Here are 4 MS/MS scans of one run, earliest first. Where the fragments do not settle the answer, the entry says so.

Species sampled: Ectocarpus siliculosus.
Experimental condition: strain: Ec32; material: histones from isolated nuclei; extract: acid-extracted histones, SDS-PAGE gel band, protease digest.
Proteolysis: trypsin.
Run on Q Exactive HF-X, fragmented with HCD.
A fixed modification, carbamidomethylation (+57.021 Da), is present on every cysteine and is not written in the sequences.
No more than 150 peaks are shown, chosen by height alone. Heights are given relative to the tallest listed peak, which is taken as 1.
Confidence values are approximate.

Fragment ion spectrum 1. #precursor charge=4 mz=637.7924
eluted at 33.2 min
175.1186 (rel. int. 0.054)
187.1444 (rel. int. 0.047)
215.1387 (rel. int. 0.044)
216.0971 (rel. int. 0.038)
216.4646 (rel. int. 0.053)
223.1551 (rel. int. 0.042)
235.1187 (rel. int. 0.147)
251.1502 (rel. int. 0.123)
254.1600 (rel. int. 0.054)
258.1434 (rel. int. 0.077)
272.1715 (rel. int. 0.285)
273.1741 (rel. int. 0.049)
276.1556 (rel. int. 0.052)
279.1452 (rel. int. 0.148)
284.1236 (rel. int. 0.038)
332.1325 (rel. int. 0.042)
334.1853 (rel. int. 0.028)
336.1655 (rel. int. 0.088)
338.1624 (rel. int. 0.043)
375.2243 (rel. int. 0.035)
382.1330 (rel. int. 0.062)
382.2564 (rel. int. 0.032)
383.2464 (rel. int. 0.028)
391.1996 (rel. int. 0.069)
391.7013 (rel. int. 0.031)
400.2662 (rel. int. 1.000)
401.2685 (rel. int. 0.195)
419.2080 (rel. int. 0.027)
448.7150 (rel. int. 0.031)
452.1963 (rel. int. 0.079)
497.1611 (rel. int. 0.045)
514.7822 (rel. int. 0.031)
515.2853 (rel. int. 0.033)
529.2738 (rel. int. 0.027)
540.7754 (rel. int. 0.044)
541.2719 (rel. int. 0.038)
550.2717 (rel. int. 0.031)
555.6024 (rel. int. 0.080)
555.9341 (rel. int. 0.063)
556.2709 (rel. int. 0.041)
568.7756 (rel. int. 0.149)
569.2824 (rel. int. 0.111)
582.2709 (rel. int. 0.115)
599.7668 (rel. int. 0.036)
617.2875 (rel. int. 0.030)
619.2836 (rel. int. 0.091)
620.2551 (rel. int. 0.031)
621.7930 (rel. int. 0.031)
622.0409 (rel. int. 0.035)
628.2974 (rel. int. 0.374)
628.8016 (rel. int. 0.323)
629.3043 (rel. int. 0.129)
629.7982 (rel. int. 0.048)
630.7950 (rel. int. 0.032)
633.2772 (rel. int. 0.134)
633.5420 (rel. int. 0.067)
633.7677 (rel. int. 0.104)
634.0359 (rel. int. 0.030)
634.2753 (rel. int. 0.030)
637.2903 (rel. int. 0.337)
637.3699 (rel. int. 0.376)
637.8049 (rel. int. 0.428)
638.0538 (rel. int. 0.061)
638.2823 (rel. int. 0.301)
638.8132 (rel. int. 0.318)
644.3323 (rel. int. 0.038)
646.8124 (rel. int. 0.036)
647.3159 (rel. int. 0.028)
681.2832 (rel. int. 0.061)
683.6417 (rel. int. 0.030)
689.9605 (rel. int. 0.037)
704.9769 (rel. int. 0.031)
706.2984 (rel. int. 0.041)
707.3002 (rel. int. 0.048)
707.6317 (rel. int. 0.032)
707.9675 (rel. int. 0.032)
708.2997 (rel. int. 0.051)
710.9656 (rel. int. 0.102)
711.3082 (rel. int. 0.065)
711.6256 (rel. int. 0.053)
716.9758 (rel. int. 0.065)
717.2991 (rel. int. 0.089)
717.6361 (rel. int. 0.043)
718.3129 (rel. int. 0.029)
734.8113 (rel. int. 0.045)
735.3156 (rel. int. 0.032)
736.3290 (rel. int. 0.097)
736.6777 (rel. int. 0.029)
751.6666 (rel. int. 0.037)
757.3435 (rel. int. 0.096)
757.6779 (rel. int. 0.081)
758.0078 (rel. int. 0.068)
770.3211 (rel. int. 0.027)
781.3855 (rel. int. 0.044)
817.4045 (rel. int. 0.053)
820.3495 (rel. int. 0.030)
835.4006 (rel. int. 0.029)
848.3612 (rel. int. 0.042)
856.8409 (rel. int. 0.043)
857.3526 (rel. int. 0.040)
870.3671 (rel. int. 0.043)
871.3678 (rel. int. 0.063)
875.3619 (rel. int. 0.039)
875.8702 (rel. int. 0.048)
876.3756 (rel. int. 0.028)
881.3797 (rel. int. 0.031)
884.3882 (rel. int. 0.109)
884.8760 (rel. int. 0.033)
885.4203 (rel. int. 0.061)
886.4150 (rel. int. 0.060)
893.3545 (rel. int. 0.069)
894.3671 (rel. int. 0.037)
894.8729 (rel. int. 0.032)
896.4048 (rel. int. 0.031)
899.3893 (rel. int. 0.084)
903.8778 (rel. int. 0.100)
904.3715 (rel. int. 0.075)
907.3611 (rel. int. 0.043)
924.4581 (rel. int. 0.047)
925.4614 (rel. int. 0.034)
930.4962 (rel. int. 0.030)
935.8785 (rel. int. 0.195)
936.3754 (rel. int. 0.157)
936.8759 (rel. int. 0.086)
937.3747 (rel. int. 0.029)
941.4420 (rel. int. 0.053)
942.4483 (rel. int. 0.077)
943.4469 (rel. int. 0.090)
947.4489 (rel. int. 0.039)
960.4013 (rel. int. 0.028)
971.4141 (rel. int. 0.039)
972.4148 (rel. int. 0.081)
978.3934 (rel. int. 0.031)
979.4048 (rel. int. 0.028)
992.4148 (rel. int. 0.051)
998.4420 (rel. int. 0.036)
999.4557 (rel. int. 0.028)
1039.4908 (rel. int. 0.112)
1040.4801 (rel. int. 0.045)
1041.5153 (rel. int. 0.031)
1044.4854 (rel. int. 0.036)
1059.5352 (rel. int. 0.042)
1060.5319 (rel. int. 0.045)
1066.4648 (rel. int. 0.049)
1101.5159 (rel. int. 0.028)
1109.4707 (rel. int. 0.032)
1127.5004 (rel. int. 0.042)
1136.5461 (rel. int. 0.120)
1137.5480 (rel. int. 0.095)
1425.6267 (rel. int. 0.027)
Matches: no reliable match
Observed mass: 2547.140 Da

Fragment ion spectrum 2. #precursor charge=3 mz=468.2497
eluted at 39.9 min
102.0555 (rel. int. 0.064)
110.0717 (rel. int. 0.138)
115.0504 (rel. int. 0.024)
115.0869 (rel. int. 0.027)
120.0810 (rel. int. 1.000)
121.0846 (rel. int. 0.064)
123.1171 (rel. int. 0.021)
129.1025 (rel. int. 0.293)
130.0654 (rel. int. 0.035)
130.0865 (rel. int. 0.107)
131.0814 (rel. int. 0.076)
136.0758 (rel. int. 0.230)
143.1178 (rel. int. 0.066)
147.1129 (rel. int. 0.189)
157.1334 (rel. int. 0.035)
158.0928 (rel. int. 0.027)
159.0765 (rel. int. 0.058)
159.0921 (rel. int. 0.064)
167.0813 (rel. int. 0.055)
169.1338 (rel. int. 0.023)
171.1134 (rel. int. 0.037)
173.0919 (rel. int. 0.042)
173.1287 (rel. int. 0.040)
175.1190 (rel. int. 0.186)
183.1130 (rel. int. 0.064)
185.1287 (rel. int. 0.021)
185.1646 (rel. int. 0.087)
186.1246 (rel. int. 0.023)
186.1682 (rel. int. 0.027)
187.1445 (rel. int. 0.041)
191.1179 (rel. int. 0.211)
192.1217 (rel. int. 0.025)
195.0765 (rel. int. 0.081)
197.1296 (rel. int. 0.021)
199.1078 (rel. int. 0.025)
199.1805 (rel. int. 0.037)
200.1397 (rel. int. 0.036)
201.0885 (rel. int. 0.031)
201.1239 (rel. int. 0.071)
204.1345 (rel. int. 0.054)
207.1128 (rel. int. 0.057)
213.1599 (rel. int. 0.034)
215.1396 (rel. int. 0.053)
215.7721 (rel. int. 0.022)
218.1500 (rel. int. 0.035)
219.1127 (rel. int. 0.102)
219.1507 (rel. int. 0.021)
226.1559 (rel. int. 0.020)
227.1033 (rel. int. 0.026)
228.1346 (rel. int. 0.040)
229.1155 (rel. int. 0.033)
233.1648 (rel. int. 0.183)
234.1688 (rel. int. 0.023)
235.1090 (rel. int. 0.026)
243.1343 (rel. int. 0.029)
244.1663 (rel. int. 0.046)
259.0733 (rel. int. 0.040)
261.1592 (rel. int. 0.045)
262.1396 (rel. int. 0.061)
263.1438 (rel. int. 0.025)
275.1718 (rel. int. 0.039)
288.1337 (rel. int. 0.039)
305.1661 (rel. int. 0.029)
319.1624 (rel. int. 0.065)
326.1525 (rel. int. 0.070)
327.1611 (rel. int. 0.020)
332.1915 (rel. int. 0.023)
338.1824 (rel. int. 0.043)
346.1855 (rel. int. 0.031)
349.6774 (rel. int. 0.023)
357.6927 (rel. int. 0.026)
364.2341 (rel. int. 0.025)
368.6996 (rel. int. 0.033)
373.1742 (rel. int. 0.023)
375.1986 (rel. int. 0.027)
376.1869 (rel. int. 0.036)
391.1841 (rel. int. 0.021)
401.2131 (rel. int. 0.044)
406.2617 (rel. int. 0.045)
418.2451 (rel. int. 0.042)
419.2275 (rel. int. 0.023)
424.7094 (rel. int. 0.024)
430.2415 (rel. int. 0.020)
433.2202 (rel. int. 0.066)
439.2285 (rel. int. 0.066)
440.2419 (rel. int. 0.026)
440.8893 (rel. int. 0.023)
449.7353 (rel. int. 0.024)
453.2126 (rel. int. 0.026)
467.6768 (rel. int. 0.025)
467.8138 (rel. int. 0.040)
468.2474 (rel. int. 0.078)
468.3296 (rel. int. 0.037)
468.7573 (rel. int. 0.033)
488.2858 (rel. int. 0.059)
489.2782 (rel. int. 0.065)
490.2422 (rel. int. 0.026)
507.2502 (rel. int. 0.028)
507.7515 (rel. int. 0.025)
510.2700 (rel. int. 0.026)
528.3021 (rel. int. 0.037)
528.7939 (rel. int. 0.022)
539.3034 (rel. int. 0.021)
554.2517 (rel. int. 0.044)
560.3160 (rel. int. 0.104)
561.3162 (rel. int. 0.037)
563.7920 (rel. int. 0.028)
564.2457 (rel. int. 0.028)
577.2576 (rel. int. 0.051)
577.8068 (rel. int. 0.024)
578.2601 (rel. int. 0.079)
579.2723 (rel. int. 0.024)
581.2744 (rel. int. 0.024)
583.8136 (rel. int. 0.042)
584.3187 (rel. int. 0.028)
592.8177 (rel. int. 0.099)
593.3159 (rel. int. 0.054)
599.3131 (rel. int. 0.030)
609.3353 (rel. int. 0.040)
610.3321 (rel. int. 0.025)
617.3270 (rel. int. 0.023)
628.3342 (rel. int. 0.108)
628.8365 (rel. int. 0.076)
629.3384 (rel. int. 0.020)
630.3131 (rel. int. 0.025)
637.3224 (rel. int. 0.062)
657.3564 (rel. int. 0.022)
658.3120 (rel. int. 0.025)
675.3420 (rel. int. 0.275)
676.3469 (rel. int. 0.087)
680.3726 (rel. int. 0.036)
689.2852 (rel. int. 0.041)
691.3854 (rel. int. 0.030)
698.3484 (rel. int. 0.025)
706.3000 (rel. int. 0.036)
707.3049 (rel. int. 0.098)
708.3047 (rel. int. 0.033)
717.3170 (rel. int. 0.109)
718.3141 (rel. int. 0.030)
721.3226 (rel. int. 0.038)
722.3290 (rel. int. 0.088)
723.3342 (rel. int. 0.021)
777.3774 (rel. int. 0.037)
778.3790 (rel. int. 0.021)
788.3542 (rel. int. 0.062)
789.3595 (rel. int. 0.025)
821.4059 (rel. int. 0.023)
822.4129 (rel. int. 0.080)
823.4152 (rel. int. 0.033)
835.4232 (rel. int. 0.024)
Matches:
  FAEEN(+0.98)GRPLIGAK (0.80)
Observed mass: 1401.727 Da
Marked peaks:
ion	m/z
y1	147.11
y2	218.15
y3	275.17
y8++	406.26
y11++	592.82
y12++	628.33
y12+++	419.23
b2	219.11
y1-H2O	129.10
y1-NH3	130.09
y2-H2O	200.14
y2-NH3	201.12
y11-H2O++	583.81
a2	191.12
p+++	468.25
Imm-E	102.06
Imm-F	120.08
Imm-F isotope	121.08
a2 isotope	192.12
y11-H2O++ isotope	584.32
y11++ isotope	593.32
y12++ isotope	628.84
y12++ 2nd isotope	629.34

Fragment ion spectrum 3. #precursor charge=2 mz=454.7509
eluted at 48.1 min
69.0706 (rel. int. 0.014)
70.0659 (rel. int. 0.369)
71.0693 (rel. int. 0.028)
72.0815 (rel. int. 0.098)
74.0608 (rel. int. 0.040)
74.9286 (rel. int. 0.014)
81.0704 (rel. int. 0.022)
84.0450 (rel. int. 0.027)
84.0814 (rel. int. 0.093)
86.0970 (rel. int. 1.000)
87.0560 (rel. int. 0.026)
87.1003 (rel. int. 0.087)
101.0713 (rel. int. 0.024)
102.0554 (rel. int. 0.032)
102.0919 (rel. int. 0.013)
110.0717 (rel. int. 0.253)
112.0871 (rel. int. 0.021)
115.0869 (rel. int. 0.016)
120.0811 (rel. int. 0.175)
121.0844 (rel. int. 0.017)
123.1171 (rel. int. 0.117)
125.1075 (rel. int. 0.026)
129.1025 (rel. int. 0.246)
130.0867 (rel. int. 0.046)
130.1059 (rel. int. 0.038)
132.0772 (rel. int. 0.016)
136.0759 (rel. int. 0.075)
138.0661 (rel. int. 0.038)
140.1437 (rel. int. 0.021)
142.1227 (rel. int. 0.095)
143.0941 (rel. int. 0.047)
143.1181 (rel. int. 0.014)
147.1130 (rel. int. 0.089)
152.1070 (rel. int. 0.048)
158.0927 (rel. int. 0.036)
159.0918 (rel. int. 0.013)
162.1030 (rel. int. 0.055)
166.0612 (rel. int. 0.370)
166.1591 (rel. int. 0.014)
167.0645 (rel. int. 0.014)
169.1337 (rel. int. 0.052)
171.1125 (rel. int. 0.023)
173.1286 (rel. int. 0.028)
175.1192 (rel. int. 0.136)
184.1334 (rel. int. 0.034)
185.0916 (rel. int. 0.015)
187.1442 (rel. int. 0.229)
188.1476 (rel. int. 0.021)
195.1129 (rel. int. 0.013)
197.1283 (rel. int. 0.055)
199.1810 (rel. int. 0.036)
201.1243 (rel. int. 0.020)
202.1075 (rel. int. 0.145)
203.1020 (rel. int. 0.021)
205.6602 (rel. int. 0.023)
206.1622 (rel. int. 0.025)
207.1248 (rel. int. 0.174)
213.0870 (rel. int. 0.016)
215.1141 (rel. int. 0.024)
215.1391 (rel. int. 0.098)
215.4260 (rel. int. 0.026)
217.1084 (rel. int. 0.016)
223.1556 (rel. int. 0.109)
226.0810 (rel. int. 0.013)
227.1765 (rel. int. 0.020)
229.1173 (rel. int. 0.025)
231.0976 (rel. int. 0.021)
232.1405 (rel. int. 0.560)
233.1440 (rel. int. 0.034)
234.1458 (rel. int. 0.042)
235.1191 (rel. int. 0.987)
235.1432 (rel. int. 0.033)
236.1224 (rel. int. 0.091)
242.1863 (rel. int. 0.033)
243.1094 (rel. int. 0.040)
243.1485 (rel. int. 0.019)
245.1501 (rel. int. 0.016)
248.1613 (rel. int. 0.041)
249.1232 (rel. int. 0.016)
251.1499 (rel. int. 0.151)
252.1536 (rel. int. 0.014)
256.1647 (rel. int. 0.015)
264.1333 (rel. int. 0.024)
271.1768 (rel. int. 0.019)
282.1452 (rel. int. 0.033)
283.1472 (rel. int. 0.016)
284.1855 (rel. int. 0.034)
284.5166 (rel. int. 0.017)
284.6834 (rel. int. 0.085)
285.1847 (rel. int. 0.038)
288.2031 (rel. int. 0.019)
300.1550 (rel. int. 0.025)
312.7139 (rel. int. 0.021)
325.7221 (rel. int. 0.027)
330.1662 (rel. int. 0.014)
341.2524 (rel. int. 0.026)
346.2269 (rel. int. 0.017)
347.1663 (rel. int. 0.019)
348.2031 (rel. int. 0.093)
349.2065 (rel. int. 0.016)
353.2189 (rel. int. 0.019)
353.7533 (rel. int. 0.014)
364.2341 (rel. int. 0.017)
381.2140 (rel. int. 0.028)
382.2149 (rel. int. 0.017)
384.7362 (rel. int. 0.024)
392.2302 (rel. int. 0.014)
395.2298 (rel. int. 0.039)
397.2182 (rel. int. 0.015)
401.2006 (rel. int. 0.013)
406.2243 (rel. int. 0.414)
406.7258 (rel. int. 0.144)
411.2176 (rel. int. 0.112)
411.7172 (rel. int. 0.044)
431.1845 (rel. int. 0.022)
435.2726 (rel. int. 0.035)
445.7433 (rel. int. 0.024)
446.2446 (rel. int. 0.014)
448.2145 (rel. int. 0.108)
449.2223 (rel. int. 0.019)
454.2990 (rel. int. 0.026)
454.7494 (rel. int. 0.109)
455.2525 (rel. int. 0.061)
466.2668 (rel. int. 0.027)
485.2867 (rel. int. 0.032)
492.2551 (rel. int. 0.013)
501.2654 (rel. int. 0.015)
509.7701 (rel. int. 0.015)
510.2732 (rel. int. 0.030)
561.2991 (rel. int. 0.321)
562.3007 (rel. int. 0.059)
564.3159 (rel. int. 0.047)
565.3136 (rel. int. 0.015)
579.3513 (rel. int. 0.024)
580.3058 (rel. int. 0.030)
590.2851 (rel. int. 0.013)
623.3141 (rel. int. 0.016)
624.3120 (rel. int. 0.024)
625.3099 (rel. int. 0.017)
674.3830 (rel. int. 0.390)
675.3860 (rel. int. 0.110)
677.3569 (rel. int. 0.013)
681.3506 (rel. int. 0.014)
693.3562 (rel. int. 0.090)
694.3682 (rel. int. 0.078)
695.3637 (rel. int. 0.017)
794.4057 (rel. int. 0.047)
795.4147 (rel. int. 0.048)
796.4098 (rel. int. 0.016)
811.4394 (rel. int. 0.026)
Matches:
  PHLITDGR (0.99)
Protein match: Photosystem I reaction center subunit III (psaF, D1J7A8) | Residues: 125-132 | Observed mass: 907.487 Da
Marked peaks:
ion	m/z
y1	175.12
y2	232.14
y3	347.17
y4	448.21
y5	561.30
y6	674.38
y7	811.44
y7++	406.22
b2	235.12
b3	348.20
b6	677.36
y1-NH3	158.09
y2-NH3	215.11
y4-NH3	431.18
y7-H2O++	397.22
b2-H2O	217.11
a2	207.12
p-H2O++	445.74
p++	454.75
int IT-CO	187.14
int IT-H2O	197.13
int LI-CO	199.18
int IT	215.14
int HL-CO	223.16
int LI	227.18
int HL	251.15
int ITD	330.17
int HLI	364.23
Imm-P	70.07
Imm-T	74.06
Imm-L/I	86.10
Imm-H	110.07
Imm-R-NH3	112.09
Imm-P isotope	71.07
Imm-L/I isotope	87.10
int IT-CO isotope	188.15
y2 isotope	233.14
b2 isotope	236.12
int HL isotope	252.15
b3 isotope	349.21
y7++ isotope	406.73
p-H2O++ isotope	446.24
y4 isotope	449.22
p++ isotope	455.25
y5 isotope	562.30
y6 isotope	675.39

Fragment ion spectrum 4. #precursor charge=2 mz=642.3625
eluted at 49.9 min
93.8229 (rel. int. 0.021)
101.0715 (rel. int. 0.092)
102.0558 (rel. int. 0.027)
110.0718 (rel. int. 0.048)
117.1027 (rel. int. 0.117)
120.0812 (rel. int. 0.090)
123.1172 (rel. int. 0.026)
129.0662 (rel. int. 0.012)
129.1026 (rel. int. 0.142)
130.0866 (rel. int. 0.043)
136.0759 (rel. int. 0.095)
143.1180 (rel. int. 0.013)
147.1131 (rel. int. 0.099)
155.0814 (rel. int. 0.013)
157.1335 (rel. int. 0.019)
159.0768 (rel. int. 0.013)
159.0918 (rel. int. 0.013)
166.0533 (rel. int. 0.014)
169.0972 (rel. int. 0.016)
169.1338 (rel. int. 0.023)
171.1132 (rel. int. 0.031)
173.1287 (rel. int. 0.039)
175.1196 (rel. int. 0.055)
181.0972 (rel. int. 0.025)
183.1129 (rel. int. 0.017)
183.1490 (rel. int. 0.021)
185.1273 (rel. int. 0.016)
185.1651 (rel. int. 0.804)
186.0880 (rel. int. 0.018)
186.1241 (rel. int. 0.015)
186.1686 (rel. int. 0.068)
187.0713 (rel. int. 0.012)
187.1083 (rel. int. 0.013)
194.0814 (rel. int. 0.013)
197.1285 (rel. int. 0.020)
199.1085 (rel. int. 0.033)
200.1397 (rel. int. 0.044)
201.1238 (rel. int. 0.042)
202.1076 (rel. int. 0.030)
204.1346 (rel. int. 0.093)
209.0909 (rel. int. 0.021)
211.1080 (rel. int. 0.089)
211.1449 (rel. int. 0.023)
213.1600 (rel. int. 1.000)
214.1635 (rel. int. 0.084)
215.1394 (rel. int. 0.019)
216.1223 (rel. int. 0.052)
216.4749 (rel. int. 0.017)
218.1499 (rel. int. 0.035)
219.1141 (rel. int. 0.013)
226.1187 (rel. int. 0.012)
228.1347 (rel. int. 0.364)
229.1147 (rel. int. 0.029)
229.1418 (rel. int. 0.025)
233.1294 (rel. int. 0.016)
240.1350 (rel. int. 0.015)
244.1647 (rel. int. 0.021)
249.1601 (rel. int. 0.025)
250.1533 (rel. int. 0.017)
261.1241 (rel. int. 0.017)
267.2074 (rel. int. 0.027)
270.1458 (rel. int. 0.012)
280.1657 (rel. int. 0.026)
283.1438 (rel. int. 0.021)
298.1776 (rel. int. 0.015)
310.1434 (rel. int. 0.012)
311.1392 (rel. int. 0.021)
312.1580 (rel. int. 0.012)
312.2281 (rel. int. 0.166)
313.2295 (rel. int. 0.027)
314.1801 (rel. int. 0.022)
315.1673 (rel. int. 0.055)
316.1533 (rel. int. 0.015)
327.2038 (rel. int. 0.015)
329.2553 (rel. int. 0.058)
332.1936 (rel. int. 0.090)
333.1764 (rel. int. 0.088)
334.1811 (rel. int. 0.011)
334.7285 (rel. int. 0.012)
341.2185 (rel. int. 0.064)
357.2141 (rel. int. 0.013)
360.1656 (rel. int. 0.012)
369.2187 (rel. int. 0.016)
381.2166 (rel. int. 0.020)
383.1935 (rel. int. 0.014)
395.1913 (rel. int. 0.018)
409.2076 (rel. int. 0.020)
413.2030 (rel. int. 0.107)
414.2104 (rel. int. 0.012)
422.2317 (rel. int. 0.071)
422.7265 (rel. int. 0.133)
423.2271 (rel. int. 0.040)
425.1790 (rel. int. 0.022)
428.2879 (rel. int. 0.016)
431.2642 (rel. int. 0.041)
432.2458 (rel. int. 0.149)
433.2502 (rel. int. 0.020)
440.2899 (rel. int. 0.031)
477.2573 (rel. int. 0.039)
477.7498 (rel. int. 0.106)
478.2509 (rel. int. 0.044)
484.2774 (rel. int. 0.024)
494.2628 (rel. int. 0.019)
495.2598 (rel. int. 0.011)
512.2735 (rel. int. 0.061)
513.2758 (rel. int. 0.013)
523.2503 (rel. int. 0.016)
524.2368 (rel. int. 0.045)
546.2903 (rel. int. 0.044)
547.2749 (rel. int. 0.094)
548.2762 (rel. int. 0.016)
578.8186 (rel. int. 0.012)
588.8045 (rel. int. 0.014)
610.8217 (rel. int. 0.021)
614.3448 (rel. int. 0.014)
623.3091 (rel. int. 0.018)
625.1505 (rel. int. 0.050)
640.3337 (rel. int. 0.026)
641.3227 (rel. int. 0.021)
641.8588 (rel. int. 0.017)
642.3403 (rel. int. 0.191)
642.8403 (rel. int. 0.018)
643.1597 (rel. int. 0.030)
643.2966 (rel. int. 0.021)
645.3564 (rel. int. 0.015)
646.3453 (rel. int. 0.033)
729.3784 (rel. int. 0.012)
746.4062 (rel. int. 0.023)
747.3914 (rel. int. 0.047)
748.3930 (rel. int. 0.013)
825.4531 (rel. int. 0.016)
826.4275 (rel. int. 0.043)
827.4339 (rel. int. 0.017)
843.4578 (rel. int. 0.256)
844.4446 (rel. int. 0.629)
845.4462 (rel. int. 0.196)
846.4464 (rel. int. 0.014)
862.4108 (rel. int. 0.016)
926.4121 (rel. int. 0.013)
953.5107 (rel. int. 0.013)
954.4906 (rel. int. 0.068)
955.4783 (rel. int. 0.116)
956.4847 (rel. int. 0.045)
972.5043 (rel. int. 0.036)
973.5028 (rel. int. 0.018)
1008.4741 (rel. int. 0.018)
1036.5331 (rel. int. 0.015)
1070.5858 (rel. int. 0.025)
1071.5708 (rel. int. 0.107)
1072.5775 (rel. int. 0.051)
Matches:
  VIVQPTVDVQ(+0.98)GK (0.85)
Protein match: Adhesin domain-containing protein (Esi_0024_0144, D8LJ91) | Residues: 171-182 | Observed mass: 1282.710 Da
Marked peaks:
ion	m/z
y1	147.11
y2	204.13
y3	333.18
y4	432.25
y5	547.27
y6	646.35
y7	747.39
y8	844.44
y8++	422.73
y9	972.50
y10	1071.57
b2	213.16
b3	312.23
b4	440.29
y1-H2O	129.10
y1-NH3	130.09
y2-H2O	186.12
y2-NH3	187.11
y3-H2O	315.17
y3-NH3	316.15
y7-H2O	729.38
y8-H2O	826.43
y9-H2O	954.49
y9-NH3	955.48
y9-H2O++	477.75
a2	185.17
int Q(+0.98)G-CO	159.08
int PT-CO	171.11
int TV-CO	173.13
int PT-H2O	181.10
int TV-H2O	183.11
int Q(+0.98)G	187.07
int PT	199.11
int VQ-CO	200.14
int TV	201.12
int QP	226.12
int VQ	228.13
int PTV-H2O	280.17
int PTV	298.18
int IVQ	341.22
int PTVD	413.20
int PTVDV	512.27
Imm-Q	101.07
a2 isotope	186.17
b2 isotope	214.16
b3 isotope	313.23
y3 isotope	334.18
int PTVD isotope	414.21
y8++ isotope	423.23
y4 isotope	433.25
y9-H2O++ isotope	478.25
int PTVDV isotope	513.28
y5 isotope	548.28
y7 isotope	748.39
y8-H2O isotope	827.43
y8 isotope	845.45
y8 2nd isotope	846.45
y9-NH3 isotope	956.48
y9 isotope	973.50
y10 isotope	1072.58